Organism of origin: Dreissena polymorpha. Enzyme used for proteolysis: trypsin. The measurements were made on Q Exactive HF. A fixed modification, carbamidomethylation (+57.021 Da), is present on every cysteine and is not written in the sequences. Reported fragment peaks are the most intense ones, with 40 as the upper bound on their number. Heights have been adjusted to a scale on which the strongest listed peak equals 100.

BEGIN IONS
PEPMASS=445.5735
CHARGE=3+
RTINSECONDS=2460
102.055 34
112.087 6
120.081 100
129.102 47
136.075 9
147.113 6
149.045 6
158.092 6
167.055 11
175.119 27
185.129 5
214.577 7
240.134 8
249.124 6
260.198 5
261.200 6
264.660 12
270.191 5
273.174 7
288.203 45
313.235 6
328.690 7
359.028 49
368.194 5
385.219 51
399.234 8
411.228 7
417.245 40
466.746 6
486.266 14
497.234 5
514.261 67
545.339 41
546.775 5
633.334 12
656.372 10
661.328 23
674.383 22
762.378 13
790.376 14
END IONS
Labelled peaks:
mz,ion
175.12,y1
288.20,y2
417.25,y3
545.34,y4
273.17,y4 2+
674.38,y5
411.23,y6 2+
270.19,b2
385.22,b3
514.26,b4
661.33,b5
790.38,b6
158.09,y1-NH3
399.23,y3-H2O
264.66,y4-NH3 2+
656.37,y5-H2O
328.69,y5-H2O 2+
466.75,y7-H2O 2+
368.19,b3-NH3
497.23,b4-NH3
249.12,b4-NH3 2+
486.27,a4
633.33,a5
762.38,a6
102.06,imm. E
112.09,imm. R-NH3
120.08,imm. F
Proposed sequence: RLDEFEKELR
Est. probability: 0.99
Other possibilities: none
Modifications: none; Calculated monoisotopic mass: 1333.6990 Da; Protein: Uncharacterized protein (DPMN_066041, A0A9D4BUP2); Residues: 13-22; Protein's organism: Dreissena polymorpha; Precursor neutral mass: 1333.699 Da; Order not fixed by the main ion series: R1-L2